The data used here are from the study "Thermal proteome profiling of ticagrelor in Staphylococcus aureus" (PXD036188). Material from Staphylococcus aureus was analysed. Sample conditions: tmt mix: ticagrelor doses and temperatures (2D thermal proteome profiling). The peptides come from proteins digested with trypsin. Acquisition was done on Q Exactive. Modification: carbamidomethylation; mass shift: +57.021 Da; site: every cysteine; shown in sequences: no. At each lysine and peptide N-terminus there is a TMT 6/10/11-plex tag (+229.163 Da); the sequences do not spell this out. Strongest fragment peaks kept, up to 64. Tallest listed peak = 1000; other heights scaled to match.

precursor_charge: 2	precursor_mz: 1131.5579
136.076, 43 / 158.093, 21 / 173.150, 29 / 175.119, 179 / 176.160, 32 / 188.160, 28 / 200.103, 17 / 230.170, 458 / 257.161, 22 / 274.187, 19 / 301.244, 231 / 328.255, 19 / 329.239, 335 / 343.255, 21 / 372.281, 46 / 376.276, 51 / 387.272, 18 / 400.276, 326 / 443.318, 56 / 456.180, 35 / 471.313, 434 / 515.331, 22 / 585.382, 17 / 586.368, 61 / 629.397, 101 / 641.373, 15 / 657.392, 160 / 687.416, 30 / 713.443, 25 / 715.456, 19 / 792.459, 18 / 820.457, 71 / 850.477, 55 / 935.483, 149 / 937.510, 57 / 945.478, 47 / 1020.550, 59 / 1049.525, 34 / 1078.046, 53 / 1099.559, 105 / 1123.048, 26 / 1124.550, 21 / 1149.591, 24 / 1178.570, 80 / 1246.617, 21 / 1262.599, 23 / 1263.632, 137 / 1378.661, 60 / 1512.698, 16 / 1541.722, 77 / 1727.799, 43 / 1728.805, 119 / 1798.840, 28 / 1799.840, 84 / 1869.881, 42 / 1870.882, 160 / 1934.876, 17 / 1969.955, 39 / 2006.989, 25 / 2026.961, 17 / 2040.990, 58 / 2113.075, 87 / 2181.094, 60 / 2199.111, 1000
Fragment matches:
y(1): 175.119
y(2): 274.187
y(3): 387.272
y(4): 515.331
y(5): 586.368
y(6): 687.416
y(7): 850.477
y(8): 937.510
b(1): 329.239
b(2): 400.276
b(3): 471.313
b(4): 657.392
b(5): 820.457
b(6): 935.483
b(7): 1049.525
b(8): 1178.570
y(1)-NH3: 158.093
y(2)-NH3: 257.161
y(9)-CH4SO: 1020.550
y(10)-CH4SO: 1149.591
y(11)-CH4SO: 1263.632
y(12)-CH4SO: 1378.661
y(13)-CH4SO: 1541.722
y(14)-CH4SO: 1727.799
y(15)-CH4SO: 1798.840
y(16)-CH4SO: 1869.881
a(1): 301.244
a(2): 372.281
a(3): 443.318
a(4): 629.397
a(5): 792.459
precursor-CH4SO++: 1099.559
precursor-NH3++: 1123.048
AQ internal: 200.103
immonium Y: 136.076
cleaved tag: 230.170
Ranking: {"VAAWYDNEM(+15.99)SYTAQLVR": "confident, 99%"}
Molecular formula: C98[13C]4H153N24[15N]O31S | Theoretical neutral mass: 2261.0990 Da | Error: +1.0 ppm | Share of listed intensity explained: 63% | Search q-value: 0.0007 | Measured neutral mass: 2261.101 Da